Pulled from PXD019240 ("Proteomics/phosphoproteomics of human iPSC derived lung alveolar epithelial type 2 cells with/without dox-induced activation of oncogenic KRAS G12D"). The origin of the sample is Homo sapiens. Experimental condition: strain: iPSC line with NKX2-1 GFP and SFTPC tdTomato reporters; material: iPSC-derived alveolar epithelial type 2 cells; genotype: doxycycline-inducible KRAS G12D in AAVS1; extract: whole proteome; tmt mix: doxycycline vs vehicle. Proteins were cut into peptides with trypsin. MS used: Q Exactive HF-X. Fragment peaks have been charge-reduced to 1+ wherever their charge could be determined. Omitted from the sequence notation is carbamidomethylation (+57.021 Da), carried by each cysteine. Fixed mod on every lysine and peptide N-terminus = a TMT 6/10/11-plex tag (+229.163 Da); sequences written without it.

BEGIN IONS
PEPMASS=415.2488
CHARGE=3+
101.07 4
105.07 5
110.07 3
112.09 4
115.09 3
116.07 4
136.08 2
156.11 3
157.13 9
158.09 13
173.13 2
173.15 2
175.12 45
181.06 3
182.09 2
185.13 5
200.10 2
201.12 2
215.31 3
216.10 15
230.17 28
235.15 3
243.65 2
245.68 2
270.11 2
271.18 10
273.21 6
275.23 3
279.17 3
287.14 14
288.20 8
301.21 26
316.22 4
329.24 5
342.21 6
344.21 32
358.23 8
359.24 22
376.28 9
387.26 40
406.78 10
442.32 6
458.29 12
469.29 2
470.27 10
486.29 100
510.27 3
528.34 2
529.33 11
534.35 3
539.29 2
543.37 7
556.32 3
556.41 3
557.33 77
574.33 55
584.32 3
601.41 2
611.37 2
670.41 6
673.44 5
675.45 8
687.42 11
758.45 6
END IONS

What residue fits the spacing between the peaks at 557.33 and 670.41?
The gap comes to 113.08. The residue that fits is leucine or isoleucine (L/I), residue mass 113.08.

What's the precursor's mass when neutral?
It comes to 1242.725 Da, via (m/z − 1.00728) × 3.

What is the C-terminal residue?
Arginine, i.e. R.

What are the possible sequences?
NAAALSQALR
Reliability: 99%

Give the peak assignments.
| m/z | ion |
|---|---|
| 175.12 | y(1) |
| 288.20 | y(2) |
| 359.24 | y(3) |
| 574.33 | y(5) |
| 687.42 | y(6) |
| 758.45 | y(7) |
| 344.21 | b(1) |
| 486.29 | b(3) |
| 557.33 | b(4) |
| 670.41 | b(5) |
| 158.09 | y(1)-NH3 |
| 271.18 | y(2)-NH3 |
| 342.21 | y(3)-NH3 |
| 469.29 | y(4)-H2O |
| 470.27 | y(4)-NH3 |
| 556.32 | y(5)-H2O |
| 316.22 | a(1) |
| 387.26 | a(2) |
| 458.29 | a(3) |
| 529.33 | a(4) |
| 157.13 | internal-AL-CO |
| 173.13 | internal-LS-CO |
| 185.13 | internal-AL |
| 200.10 | internal-QA |
| 201.12 | internal-LS |
| 216.10 | internal-SQ |
| 287.14 | internal-SQA |
| 101.07 | Imm-Q |
| 112.09 | Imm-R-NH3 |
| 230.17 | cleaved tag |

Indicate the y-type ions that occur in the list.
y1, y2, y3, y5, y6 and y7.